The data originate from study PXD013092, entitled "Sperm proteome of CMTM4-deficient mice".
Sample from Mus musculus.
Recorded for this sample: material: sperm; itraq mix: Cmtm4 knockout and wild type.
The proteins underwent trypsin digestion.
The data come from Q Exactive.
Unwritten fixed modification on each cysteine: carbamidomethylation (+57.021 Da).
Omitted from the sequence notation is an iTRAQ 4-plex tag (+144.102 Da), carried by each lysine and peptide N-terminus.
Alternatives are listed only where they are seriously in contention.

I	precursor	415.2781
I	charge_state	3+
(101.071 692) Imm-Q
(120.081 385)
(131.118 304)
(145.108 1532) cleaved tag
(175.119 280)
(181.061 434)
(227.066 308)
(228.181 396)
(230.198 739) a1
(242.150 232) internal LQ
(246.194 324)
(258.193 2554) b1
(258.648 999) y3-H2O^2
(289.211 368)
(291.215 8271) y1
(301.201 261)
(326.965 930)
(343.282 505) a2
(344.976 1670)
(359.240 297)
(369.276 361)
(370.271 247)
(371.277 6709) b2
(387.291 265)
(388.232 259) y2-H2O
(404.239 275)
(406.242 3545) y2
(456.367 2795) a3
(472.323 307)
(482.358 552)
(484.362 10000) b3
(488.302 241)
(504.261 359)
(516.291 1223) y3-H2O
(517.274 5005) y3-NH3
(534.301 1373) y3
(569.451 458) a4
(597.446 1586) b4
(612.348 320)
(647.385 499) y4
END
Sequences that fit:
#1 LLLLLQDK (prob. 99%)
Modifications: only the fixed ones
Calculated mass: 1242.8155 Da
Mass error: -2.4 ppm
Cleavages seen: 7 of 7